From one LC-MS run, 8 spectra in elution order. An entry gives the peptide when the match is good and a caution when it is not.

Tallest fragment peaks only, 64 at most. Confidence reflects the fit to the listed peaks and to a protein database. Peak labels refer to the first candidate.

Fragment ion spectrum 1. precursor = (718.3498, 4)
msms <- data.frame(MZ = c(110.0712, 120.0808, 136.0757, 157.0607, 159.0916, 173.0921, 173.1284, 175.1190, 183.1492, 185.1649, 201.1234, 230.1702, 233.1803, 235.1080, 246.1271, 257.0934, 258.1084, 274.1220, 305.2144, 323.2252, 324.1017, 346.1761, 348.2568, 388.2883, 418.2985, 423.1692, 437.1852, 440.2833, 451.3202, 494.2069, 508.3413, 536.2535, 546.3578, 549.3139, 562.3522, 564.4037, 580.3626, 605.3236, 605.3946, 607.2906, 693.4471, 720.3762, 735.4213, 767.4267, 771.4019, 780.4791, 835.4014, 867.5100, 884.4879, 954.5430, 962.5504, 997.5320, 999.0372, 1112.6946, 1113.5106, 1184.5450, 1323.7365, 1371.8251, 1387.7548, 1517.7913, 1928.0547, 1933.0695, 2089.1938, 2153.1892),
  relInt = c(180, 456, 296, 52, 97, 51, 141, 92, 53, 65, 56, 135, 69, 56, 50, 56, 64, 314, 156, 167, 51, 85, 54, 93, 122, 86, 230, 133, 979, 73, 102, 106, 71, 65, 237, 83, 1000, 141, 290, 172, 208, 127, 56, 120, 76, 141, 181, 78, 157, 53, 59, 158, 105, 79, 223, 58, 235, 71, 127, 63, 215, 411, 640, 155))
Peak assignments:
451.3202  y_1
580.3626  y_2
693.4471  y_3
780.4791  y_4
867.5100  y_5
954.5430  y_6
274.1220  b_2
437.1852  b_3
536.2535  b_4
607.2906  b_5
720.3762  b_6
835.4014  b_7
562.3522  y_2-H2O
246.1271  a_2
173.0921  internal AT
173.1284  internal SL-CO
201.1234  internal SL
258.1084  internal EQ
324.1017  internal C[Carbamidomethyl]Y
423.1692  internal C[Carbamidomethyl]YV
494.2069  internal C[Carbamidomethyl]YVA
120.0808  imm F
136.0757  imm Y
305.2144  tag ion
Putative peptide: LC[Carbamidomethyl]YVALDFEQEM[Oxidation]ATAASSSSLEK[TMTpro] (confident)
Elemental formula: C117[13C]7H197N27[15N]2O44S2 | Theoretical neutral mass: 2869.3686 Da | Mass error: +0.5 ppm

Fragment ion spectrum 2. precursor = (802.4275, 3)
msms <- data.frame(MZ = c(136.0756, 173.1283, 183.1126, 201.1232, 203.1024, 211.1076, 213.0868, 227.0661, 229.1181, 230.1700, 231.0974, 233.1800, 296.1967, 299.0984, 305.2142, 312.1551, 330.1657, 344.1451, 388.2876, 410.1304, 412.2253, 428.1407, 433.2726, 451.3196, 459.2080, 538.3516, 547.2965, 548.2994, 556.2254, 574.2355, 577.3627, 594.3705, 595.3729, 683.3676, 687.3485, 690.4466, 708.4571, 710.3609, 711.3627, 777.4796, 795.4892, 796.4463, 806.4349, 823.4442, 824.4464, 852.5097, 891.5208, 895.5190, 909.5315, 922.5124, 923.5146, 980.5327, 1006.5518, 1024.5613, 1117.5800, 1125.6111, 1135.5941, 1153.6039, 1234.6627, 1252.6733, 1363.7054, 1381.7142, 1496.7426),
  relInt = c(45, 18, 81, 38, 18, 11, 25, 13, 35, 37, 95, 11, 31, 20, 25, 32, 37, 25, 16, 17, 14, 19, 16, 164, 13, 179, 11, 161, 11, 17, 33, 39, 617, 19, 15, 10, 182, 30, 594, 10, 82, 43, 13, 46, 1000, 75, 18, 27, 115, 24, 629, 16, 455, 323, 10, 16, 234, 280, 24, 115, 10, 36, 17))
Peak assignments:
451.3196  y_1
538.3516  y_2
595.3729  y_3
708.4571  y_4
795.4892  y_5
852.5097  y_6
909.5315  y_7
433.2726  b_2
548.2994  b_3
711.3627  b_4
824.4464  b_5
923.5146  b_6
1024.5613  b_7
1153.6039  b_8
1252.6733  b_9
1381.7142  b_10
577.3627  y_3-H2O
690.4466  y_4-H2O
777.4796  y_5-H2O
891.5208  y_7-H2O
806.4349  b_5-H2O
1006.5518  b_7-H2O
1135.5941  b_8-H2O
1234.6627  b_9-H2O
1363.7054  b_10-H2O
683.3676  a_4
796.4463  a_5
895.5190  a_6
1125.6111  a_8
173.1283  internal VT-CO
183.1126  internal VT-H2O
201.1232  internal VT
203.1024  internal TE-CO
211.1076  internal EV-H2O
213.0868  internal TE-H2O
229.1181  internal EV
231.0974  internal TE
312.1551  internal VTE-H2O
330.1657  internal VTE
459.2080  internal TEVE
136.0756  imm Y
305.2142  tag ion
Putative peptide: [TMTpro]-GADYLVTEVENGGSLGSK[TMTpro] at M+1 (doubtful); else [TMTpro]-GADYLVTEVEN[Deamidated]GGSLGSK[TMTpro] (doubtful)
Either deamidation, or the instrument picked a heavier isotope.

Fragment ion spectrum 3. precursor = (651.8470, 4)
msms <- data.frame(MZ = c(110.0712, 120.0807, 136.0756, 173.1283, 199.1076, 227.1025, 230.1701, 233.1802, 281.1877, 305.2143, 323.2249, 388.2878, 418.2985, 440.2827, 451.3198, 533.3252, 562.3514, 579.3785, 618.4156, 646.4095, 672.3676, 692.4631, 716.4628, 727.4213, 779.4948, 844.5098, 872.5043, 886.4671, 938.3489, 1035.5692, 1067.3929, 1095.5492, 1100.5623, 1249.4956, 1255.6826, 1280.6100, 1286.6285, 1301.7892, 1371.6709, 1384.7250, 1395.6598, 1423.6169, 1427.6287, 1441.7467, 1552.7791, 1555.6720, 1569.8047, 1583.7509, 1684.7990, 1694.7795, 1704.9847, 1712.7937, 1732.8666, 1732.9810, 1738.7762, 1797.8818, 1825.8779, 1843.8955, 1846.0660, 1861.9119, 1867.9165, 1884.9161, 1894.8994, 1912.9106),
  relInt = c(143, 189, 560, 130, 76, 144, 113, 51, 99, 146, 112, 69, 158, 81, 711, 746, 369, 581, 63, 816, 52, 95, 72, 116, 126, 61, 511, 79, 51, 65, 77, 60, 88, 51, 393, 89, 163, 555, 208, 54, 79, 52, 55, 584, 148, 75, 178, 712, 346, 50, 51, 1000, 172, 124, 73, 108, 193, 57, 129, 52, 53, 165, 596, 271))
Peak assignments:
451.3198  y_1
579.3785  y_2
692.4631  y_3
779.4948  y_4
1255.6826  y_8
1384.7250  y_9
1441.7467  y_10
1569.8047  y_11
1732.8666  y_12
1861.9119  y_13
418.2985  b_1
533.3252  b_2
646.4095  b_3
872.5043  b_5
1035.5692  b_6
1583.7509  b_11
1712.7937  b_12
1825.8779  b_13
1912.9106  b_14
562.3514  y_2-NH3
1552.7791  y_11-NH3
1843.8955  y_13-H2O
1694.7795  b_12-H2O
1894.8994  b_14-H2O
618.4156  a_3
844.5098  a_5
1684.7990  a_12
1797.8818  a_13
1884.9161  a_14
199.1076  internal PE-CO
227.1025  internal PE
136.0756  imm Y
305.2143  tag ion
Putative peptide: [TMTpro]-IDLPEYQGEPDEISIQK[TMTpro] plus a sodium ion in place of a proton (+21.982 Da), site not determined (fairly confident)
From protein: Inosine triphosphate pyrophosphatase (Itpa, D3ZW55)

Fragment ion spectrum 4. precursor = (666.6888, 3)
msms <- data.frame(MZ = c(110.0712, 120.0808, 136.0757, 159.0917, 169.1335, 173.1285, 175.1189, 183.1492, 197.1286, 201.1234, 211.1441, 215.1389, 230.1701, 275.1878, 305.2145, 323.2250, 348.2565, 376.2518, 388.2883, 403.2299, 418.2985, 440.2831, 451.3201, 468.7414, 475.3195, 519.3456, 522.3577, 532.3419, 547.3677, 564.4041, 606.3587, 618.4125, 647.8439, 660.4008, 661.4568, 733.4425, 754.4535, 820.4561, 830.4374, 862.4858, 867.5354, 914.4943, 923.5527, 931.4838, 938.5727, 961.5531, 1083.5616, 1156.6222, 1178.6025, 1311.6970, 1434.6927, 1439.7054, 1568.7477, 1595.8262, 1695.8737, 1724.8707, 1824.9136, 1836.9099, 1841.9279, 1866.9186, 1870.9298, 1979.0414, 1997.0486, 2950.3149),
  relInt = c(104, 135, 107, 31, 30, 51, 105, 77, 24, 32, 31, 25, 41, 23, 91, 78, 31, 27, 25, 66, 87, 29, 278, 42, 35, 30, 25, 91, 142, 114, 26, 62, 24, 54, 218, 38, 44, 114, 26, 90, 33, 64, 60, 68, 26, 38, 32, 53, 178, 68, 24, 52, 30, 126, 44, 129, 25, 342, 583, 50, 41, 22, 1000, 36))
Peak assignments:
175.1189  y_1
403.2299  y_3
468.7414  y_8^2
1178.6025  y_10
376.2518  b_1
475.3195  b_2
606.3587  b_3
820.4561  b_5
1595.8262  b_12
1724.8707  b_13
348.2565  a_1
305.2145  tag ion
Putative peptide: [TMTpro]-AVMVDLEPTVVDEVR + a sodium ion in place of a proton (+21.982 Da) (site open) (fairly confident)

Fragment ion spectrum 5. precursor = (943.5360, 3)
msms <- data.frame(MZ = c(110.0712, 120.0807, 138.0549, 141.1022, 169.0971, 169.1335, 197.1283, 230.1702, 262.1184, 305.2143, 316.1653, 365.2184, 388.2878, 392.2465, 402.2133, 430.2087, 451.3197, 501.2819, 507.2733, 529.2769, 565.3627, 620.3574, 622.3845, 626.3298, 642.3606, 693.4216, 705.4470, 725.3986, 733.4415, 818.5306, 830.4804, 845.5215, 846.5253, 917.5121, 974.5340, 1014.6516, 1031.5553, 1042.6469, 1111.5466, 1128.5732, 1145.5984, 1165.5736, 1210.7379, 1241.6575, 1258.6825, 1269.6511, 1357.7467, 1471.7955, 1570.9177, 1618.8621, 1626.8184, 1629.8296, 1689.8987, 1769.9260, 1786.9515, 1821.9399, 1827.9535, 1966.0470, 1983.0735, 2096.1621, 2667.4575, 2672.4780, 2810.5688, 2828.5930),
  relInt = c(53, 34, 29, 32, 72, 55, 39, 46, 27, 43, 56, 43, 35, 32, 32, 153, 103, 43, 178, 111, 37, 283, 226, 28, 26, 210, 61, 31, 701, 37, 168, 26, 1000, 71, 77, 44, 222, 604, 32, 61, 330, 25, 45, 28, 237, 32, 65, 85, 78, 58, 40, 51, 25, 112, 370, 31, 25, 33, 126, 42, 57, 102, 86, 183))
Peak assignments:
451.3197  y_1
565.3627  y_2
622.3845  y_3
693.4216  y_4
830.4804  y_5
917.5121  y_6
974.5340  y_7
1031.5553  y_8
1145.5984  y_9
1258.6825  y_10
1357.7467  y_11
1471.7955  y_12
1618.8621  y_13
1689.8987  y_14
1786.9515  y_15
1983.0735  y_17
2096.1621  y_18
392.2465  b_1
507.2733  b_2
620.3574  b_3
733.4415  b_4
846.5253  b_5
1042.6469  b_7
1210.7379  b_9
1570.9177  b_12
1128.5732  y_9-NH3
1241.6575  y_10-NH3
1769.9260  y_15-NH3
1966.0470  y_17-NH3
705.4470  a_4
818.5306  a_5
1014.6516  a_7
2828.5930  precursor
141.1022  internal PA-CO
169.0971  internal PA
169.1335  internal PV-CO
197.1283  internal PV
262.1184  internal FN
316.1653  internal PAF
365.2184  internal PVPA
430.2087  internal PAFN
529.2769  internal PAFNV
626.3298  internal PVPAFN
642.3606  internal PAFNVI
110.0712  imm H
120.0807  imm F
305.2143  tag ion
Putative peptide: [TMTpro]-SDLILPVPAFNVINGGSHAGNK[TMTpro] (confident)
Elemental formula: C115[13C]14H208N30[15N]4O36 | Theoretical neutral mass: 2827.5842 Da | Mass error: +0.7 ppm | From protein: Gamma-enolase (Eno2, P07323)

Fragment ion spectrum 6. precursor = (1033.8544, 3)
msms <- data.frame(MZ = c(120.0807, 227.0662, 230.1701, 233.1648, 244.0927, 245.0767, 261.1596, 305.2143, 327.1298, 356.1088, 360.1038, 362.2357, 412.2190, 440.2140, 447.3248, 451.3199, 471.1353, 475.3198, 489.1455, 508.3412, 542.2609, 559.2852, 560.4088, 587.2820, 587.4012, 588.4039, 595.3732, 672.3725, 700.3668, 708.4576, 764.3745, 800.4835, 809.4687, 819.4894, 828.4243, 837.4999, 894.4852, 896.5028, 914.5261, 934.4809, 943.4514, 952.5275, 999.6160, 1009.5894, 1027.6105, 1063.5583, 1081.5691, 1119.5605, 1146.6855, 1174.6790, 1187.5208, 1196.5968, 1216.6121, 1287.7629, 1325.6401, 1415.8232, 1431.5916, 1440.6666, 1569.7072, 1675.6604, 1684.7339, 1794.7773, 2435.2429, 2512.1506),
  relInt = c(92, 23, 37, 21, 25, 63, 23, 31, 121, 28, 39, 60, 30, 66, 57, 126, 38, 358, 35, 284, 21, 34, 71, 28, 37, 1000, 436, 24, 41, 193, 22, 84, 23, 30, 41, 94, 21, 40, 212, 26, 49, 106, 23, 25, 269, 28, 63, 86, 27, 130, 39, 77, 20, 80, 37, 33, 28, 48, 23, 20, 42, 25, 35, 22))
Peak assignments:
451.3199  y_1
508.3412  y_2
595.3732  y_3
708.4576  y_4
837.4999  y_5
952.5275  y_6
1081.5691  y_7
1196.5968  y_8
1325.6401  y_9
1440.6666  y_10
1569.7072  y_11
1684.7339  y_12
2512.1506  y_19
362.2357  b_1
475.3198  b_2
588.4039  b_3
800.4835  b_5
914.5261  b_6
1027.6105  b_7
1174.6790  b_8
1287.7629  b_9
1415.8232  b_10
819.4894  y_5-H2O
1063.5583  y_7-H2O
1794.7773  y_13-H2O
447.3248  a_2
560.4088  a_3
999.6160  a_7
1146.6855  a_8
227.0662  internal DE-H2O
233.1648  internal LF-CO
244.0927  internal QD
245.0767  internal DE
261.1596  internal LF
327.1298  internal PN[Deamidated]N
360.1038  internal DED
440.2140  internal IPN[Deamidated]N
489.1455  internal DEDE
587.2820  internal PN[Deamidated]NLF
700.3668  internal PN[Deamidated]NLFL
120.0807  imm F
305.2143  tag ion
Putative peptide: [TMTpro]-GIIPN[Deamidated]NLFLQDEDEDEDELSGK[TMTpro] (fairly confident)
Elemental formula: C122[13C]14H213N27[15N]4O50 | Theoretical neutral mass: 3098.5429 Da | Mass error: -0.5 ppm | From protein: Wolframin ER transmembrane glycoprotein (Wfs1, E9PT53)

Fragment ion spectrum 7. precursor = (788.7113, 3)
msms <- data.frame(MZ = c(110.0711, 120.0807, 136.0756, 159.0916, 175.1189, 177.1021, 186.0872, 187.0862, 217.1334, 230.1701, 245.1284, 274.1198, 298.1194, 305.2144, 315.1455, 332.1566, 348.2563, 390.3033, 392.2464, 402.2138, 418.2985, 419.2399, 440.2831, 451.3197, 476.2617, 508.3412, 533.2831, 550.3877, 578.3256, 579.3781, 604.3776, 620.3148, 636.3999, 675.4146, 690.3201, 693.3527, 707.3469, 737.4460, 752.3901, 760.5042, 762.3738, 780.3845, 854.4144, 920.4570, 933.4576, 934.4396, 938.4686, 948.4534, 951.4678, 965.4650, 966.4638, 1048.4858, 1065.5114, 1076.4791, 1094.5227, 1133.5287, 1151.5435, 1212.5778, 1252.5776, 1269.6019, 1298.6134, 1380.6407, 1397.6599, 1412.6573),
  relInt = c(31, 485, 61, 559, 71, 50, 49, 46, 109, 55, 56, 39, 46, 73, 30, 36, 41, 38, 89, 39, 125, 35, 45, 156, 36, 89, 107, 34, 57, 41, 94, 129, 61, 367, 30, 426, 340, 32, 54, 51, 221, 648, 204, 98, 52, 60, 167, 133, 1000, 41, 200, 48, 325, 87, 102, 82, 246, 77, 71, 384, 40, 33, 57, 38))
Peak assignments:
175.1189  y_1
419.2399  y_3
476.2617  y_4
533.2831  y_5
620.3148  y_6
707.3469  y_7
854.4144  y_8
951.4678  y_9
1065.5114  y_10
1212.5778  y_11
1269.6019  y_12
1397.6599  y_13
392.2464  b_1
578.3256  b_2
693.3527  b_3
780.3845  b_4
966.4638  b_5
1094.5227  b_6
1151.5435  b_7
1298.6134  b_8
1412.6573  b_9
402.2138  y_3-NH3
690.3201  y_7-NH3
933.4576  y_9-H2O
934.4396  y_9-NH3
1048.4858  y_10-NH3
1252.5776  y_12-NH3
1380.6407  y_13-NH3
762.3738  b_4-H2O
948.4534  b_5-H2O
1133.5287  b_7-H2O
752.3901  a_4
938.4686  a_5
186.0872  internal QG
217.1334  internal PF-CO
245.1284  internal PF
274.1198  internal SW
315.1455  internal WQ
120.0807  imm F
159.0916  imm W
305.2144  tag ion
Putative peptide: [TMTpro]-SWDSWQGFNPFSSGGPFR at M+1 (confident)
Elemental formula: C104[13C]7H148N26[15N]2O30 | Theoretical neutral mass: 2362.1092 Da | From protein: DnaJ homolog subfamily C member 3 (Dnajc3, Q9R0T3)

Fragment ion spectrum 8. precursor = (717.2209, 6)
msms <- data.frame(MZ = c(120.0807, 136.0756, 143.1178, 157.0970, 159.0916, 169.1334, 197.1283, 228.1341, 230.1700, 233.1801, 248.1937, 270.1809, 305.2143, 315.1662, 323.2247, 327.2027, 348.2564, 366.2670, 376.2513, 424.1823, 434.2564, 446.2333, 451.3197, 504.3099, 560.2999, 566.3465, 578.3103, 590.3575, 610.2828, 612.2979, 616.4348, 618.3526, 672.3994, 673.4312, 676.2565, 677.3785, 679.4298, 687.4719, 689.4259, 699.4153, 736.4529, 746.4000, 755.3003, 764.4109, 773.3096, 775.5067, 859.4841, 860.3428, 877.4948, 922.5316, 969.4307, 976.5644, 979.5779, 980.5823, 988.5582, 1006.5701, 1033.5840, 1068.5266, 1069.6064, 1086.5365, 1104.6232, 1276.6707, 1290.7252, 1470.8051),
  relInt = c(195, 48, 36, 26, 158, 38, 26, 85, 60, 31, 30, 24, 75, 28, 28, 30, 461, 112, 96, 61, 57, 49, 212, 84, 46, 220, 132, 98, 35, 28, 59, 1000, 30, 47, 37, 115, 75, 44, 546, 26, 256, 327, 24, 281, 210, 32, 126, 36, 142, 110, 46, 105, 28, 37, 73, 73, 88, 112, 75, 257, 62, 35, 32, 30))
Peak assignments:
451.3197  y_1
566.3465  y_2
679.4298  y_3
736.4529  y_4
922.5316  y_5
1069.6064  y_6
434.2564  b_1
578.3103  b_3
677.3785  b_4
764.4109  b_5
877.4948  b_6
976.5644  b_7
1033.5840  b_8
1104.6232  b_9
1290.7252  b_11
560.2999  b_3-H2O
746.4000  b_5-H2O
859.4841  b_6-H2O
228.1341  internal VGA
270.1809  internal IVG
315.1662  internal GAVS
327.2027  internal VQV
424.1823  internal PPGGD
120.0807  imm F
159.0916  imm W
305.2143  tag ion
Putative peptide: [TMTpro]-EGSVSIVGAVSPPGGDFSDPVTSATLGIVQVFWGLDK[TMTpro] at M+1 (fairly confident)
Elemental formula: C183[13C]14H308N42[15N]4O60 | Theoretical neutral mass: 4296.2815 Da | From protein: V-type proton ATPase catalytic subunit A (Atp6v1a, A0A1W2Q641)

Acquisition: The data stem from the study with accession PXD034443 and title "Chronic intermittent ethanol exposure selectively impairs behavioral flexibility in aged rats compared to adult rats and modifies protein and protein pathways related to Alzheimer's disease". The sample was sourced from Rattus norvegicus. Recorded for this sample: material: hippocampus; time: young adult (8 weeks old at start); tmt mix: ethanol gavage and water gavage rats; fraction: 17. Proteolytic enzyme: trypsin. MS instrument: Q Exactive HF.